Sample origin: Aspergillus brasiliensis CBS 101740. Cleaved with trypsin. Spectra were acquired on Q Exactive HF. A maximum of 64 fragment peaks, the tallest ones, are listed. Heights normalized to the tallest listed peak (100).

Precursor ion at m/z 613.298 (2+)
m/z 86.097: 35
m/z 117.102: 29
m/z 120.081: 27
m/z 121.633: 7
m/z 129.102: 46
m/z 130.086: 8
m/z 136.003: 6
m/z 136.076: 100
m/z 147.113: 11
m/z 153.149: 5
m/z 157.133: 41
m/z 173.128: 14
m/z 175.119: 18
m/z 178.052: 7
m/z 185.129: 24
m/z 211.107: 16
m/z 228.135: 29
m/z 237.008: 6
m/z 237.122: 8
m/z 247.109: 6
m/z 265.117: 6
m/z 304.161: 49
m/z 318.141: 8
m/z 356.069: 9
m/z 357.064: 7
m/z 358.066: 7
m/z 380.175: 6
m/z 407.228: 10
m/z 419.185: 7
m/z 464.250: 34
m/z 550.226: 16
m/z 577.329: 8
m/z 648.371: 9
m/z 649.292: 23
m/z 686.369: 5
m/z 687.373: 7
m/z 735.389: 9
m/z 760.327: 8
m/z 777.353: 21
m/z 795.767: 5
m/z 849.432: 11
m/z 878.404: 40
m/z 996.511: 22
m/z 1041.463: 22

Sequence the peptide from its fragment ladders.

For precursor m/z 613.298 and charge 2+: neutral mass 1224.581 Da.

y ions in order from the C-terminus, measured from water plus a proton (19.018):
y1 175.119: +156.101 = R
y2 304.161: +129.042 = E
y3 419.185: +115.024 = D
y4 550.226: +131.041 = M
y5 649.292: +99.066 = V
y6 777.353: +128.061 = Q
y7 878.404: +101.051 = T
y8 1041.463: +163.059 = Y
MH+ exceeds the last y ion by 184.13, corresponding to tentatively A + L/I, order unknown

So far the sequence reads <184.13>YTQVMDER, with masses in place of the unread parts.

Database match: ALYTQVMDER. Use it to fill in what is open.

- AL: calculated 184.121, observed 184.13
Peptide mass: 1224.581 Da (calculated).

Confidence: near certain
Labelled peaks:
ion	m/z
L/I immonium	86.10
Y immonium	136.08
a2	157.13
y1	175.12
b2	185.13
internal-QV	228.14
internal-YT-CO	237.12
internal-YT-H2O	247.11
internal-YT	265.12
y2	304.16
y6-H2O++	380.18
y3	419.19
y4	550.23
y5	649.29
y6-NH3	760.33
y6	777.35
y7	878.40
y8	1041.46